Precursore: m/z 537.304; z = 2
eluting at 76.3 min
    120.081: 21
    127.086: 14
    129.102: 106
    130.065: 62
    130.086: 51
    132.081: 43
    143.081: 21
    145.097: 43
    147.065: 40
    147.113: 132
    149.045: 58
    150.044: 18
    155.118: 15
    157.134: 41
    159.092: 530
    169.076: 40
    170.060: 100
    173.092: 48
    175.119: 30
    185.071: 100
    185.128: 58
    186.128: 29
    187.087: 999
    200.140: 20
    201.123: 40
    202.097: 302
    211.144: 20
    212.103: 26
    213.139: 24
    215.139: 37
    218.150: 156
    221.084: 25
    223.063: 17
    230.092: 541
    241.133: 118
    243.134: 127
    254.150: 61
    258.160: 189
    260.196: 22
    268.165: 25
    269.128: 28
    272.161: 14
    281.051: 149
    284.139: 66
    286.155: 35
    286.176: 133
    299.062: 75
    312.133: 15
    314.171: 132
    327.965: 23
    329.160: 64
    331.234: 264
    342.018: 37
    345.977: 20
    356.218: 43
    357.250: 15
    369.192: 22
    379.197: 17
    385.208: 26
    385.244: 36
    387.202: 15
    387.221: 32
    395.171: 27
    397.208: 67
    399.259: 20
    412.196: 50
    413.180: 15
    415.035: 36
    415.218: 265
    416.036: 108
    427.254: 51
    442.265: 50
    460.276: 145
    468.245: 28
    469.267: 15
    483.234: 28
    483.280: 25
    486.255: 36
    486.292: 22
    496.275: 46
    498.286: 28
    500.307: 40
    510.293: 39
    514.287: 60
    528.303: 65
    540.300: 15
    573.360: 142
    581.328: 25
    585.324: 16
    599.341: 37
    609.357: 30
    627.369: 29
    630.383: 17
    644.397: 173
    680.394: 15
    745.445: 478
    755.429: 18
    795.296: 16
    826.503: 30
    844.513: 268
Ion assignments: 147.113 [y1 +K], 218.150 [y2 +A], 331.234 [y3 +L], 460.276 [y4 +E], 573.360 [y5 +L], 644.397 [y6 +A], 745.445 [y7 +T], 844.513 [y8 +V], 230.092 [b1 +[+43.0058]-W], 329.160 [b2 +V], 129.102 [y1-H2O], 130.086 [y1-NH3], 200.140 [y2-H2O], 201.123 [y2-NH3], 442.265 [y4-H2O], 627.369 [y6-NH3], 826.503 [y8-H2O], 412.196 [b3-H2O], 483.234 [b4-H2O], 202.097 [a1], 145.097 [int TA-CO], 157.134 [int AL-CO], 173.092 [int TA], 185.128 [int AL], 215.139 [int LE-CO], 243.134 [int LE], 254.150 [int VTA-H2O], 268.165 [int TAL-H2O], 272.161 [int VTA], 286.176 [int TAL], 314.171 [int ALE], 356.218 [int LEL], 385.244 [int VTAL], 415.218 [int TALE], 427.254 [int ALEL], 159.092 [imm. W]
Putative peptide: [+43.0058]-WVTALELAK
Match probability: 99%
PTMs: carbamylation on the N-terminus | Chemical formula: C50H80N12O14 | Monoisotopic mass: 1072.5917 Da | Explained intensity: 58% | Backbone bonds with an ion: 8 of 8 | Source protein: Oxysterol-binding protein 1 (OSBP, P22059) | Residues whose order the peaks leave open: none

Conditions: The sample originates from Homo sapiens. Sample details: clinical group: histologically normal; time: adult; material: CD4+ T cells; extract: basic reversed-phase peptide fractionation; method: basic reversed-phase fractionation, LTQ Orbitrap Elite; fraction: 13. Protein cleavage by trypsin. The experiment used HCD for fragmentation.